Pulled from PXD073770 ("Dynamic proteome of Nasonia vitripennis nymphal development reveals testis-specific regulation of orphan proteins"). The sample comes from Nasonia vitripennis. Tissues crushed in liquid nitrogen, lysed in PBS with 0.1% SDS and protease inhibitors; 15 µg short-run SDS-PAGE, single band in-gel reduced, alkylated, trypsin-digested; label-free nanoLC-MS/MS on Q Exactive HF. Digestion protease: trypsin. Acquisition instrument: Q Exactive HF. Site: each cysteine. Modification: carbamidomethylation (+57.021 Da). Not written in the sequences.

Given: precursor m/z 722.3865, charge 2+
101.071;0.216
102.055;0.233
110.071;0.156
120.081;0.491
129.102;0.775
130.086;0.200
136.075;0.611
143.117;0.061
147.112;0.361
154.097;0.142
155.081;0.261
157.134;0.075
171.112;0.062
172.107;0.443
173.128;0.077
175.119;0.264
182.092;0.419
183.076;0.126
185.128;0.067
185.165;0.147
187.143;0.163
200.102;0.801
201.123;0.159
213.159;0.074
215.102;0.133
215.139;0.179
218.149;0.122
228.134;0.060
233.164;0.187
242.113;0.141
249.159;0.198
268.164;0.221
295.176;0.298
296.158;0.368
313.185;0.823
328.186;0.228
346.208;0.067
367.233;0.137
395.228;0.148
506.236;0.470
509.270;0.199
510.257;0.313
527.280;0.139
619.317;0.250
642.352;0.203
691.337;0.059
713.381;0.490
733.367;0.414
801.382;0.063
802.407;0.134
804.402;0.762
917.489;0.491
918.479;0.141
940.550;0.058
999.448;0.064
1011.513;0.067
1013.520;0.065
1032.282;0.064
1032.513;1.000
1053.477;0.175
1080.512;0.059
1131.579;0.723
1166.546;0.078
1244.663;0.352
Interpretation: QAIVDLANICQAK
Reliability: firm
PTMs: only the fixed ones
Matched intensity: 71%
Bonds covered: 11 of 12
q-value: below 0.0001
From protein: AAA+ ATPase domain-containing protein (A0A7M7H7B5)
Protein's organism: Nasonia vitripennis
Measured neutral mass: 1442.758 Da
Order taken from the database: Q1-A2
Interpreted peaks: {"147.112": "y1 +K", "218.149": "y2 +A", "346.208": "y3 +Q", "506.236": "y4 +C", "619.317": "y5 +I", "733.367": "y6 +N", "804.402": "y7 +A", "917.489": "y8 +L", "1032.513": "y9 +D", "1131.579": "y10 +V", "1244.663": "y11 +I", "200.102": "b2 +QA", "313.185": "b3 +I", "527.280": "b5 +VD", "129.102": "y1-H2O", "130.086": "y1-NH3", "201.123": "y2-NH3", "182.092": "b2-H2O", "183.076": "b2-NH3", "295.176": "b3-H2O", "296.158": "b3-NH3", "395.228": "b4-NH3", "509.270": "b5-H2O", "510.257": "b5-NH3", "101.071": "a1", "172.107": "a2", "713.381": "parent-H2O(2+)", "157.134": "int(AI-CO)", "185.128": "int(AI)", "185.165": "int(IV-CO)", "213.159": "int(IV)", "215.102": "int(VD)", "228.134": "int(NI)", "328.186": "int(IVD)"}